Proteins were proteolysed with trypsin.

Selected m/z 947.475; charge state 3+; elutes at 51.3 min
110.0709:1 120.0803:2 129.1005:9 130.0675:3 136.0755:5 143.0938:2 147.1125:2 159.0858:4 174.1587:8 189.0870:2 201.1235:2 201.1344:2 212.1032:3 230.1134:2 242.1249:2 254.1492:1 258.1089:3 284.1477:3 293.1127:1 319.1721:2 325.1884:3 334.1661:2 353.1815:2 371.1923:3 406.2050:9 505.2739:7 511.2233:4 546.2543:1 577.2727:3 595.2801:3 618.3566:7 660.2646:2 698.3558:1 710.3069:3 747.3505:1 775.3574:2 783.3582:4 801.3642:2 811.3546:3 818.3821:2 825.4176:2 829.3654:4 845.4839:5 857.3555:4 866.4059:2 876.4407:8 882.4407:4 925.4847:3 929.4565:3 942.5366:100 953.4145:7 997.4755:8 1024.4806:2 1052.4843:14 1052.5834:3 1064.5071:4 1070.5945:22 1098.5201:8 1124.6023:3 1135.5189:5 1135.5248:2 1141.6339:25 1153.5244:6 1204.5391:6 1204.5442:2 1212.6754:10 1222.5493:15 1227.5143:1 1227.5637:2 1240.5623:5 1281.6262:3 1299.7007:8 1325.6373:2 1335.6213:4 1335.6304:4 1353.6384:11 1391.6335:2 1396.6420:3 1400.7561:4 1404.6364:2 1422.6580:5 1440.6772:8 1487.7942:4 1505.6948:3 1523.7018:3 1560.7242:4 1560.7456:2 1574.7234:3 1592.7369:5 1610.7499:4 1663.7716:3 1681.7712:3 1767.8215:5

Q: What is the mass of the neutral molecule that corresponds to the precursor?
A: A neutral mass of 2839.403 Da follows from (m/z − 1.00728) × 3.

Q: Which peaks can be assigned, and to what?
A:
319.1721,y3 +GSR
406.2050,y4 +S
505.2739,y5 +V
618.3566,y6 +L
845.4839,y8 +NL
942.5366,y9 +P
1070.5945,y10 +Q
1141.6339,y11 +A
1212.6754,y12 +A
1299.7007,y13 +S
1400.7561,y14 +T
1487.7942,y15 +S
595.2801,b6
710.3069,b7 +N(deam)
953.4145,b9 +GW
1052.4843,b10 +V
1153.5244,b11 +T
577.2727,b11^2
1240.5623,b12 +S
1353.6384,b13 +L
1440.6772,b14 +S
1052.5834,y10-H2O
1124.6023,y11-NH3
254.1492,b3-H2O
1135.5189,b11-H2O
1222.5493,b12-H2O
1335.6304,b13-H2O
1422.6580,b14-H2O
1523.7018,b15-H2O
1610.7499,b16-H2O
1681.7712,b17-H2O
1281.6262,b26-NH3^2
1024.4806,a10
189.0870,int TS
201.1235,int VT
212.1032,int PN
230.1134,int SAA
325.1884,int PNL
110.0709,imm H

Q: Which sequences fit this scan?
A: GTLEGHN(deam)GWVTSLSTSAAQPNLLVSGSR
Estimated confidence: 0.98

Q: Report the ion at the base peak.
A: The peak at m/z 942.5366 is the ion y9, which here means the last 9 residues (PNLLVSGSR), charge 1+.

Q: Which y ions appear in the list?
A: y3, y4, y5, y6, y8, y9, y10, y11, y12, y13, y14 and y15.

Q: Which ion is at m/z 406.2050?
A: m/z 406.2050 is due to y4, that is, the last 4 residues (SGSR), charge 1+.

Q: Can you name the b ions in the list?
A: b6, b7, b9, b10, b11, b12, b13 and b14.